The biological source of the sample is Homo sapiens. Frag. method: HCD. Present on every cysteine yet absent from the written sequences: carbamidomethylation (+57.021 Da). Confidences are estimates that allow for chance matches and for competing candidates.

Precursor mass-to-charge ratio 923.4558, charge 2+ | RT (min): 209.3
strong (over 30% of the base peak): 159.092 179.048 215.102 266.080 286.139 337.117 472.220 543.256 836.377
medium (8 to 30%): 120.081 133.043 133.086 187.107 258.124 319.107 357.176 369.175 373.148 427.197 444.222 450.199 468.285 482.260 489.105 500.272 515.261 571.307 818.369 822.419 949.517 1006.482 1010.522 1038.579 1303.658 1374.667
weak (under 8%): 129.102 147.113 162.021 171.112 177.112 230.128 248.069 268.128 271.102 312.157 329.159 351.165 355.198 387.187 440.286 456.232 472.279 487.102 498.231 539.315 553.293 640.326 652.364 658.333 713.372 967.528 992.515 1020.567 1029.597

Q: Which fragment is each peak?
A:
133.04 imm(C(cam))
159.09 imm(W)
171.11 VA internal
179.05 y1+
187.11 a2+
215.10 b2+
230.13 AW-CO internal
248.07 y2-H2O+
258.12 AW internal
266.08 y2+
268.13 b3-H2O+
286.14 b3+
319.11 y3-H2O+
329.16 AWA internal
337.12 y3+
355.20 PSIG internal
387.19 PTST internal
444.22 a4+
450.20 y4+
472.22 b4+
500.27 PTSTI internal
515.26 a5+
543.26 b5+
571.31 PTSTIA internal
818.37 y8-H2O+
822.42 b8-H2O+
836.38 y8+
992.52 b10-H2O+
1006.48 y10+
1010.52 b10+
1303.66 y13+

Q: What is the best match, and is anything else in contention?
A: DVAWAPSIGLPTSTIASC
P(correct): 0.99
Not ruled out: nothing close

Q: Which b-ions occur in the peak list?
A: b2, b3, b4, b5 and b10.